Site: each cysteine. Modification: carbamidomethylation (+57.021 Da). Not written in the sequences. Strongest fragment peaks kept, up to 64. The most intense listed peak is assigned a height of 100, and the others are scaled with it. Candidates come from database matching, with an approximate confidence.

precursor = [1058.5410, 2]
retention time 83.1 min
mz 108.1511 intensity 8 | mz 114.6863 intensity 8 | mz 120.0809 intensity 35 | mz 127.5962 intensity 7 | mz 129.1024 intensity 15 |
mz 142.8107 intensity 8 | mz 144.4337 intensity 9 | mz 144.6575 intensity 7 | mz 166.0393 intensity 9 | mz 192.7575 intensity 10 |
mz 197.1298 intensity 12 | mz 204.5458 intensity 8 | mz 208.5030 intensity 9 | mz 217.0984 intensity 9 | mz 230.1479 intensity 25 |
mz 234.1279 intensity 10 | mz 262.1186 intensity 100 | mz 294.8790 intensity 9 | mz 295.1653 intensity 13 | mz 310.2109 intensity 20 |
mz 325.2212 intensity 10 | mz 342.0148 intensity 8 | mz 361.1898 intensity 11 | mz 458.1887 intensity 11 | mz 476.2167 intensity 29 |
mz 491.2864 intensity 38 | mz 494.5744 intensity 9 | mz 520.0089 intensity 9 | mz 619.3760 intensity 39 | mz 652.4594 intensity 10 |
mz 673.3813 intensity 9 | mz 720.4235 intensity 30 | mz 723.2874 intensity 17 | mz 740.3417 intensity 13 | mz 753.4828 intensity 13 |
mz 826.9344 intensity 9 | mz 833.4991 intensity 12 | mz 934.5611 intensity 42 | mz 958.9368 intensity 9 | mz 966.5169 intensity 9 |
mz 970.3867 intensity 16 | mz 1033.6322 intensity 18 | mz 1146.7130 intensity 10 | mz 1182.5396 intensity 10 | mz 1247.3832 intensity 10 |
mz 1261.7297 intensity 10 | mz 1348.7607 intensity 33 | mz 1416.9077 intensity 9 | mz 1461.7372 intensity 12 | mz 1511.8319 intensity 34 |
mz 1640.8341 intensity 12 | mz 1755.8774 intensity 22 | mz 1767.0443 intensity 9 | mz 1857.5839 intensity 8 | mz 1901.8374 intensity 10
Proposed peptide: FNVDEYSDLVTLTKPVIY (99%)
Calculated monoisotopic mass: 2115.0776 Da
Explained intensity: 66%
From protein: Ras GTPase-activating-like protein IQGAP1 (IQGAP1, P46940)
Species: Homo sapiens
Residues the ladder does not order: F1-N2, P15-V16, I17-Y18
Peak labels: {"120.0809": "imm(F)", "197.1298": "internal PV", "230.1479": "internal TK", "234.1279": "a2", "262.1186": "b2", "295.1653": "y2", "310.2109": "internal PVI", "325.2212": "internal KPV", "361.1898": "b3", "458.1887": "internal NVDE", "476.2167": "b4", "491.2864": "y4", "619.3760": "y5", "720.4235": "y6", "833.4991": "y7", "934.5611": "y8", "970.3867": "b8", "1033.6322": "y9", "1146.7130": "y10", "1182.5396": "b10", "1261.7297": "y11", "1348.7607": "y12", "1511.8319": "y13", "1755.8774": "y15"}

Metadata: Material from Homo sapiens was analysed. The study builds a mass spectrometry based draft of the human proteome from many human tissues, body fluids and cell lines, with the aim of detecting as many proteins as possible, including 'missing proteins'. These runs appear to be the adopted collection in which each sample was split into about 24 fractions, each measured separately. The fragments were produced by HCD.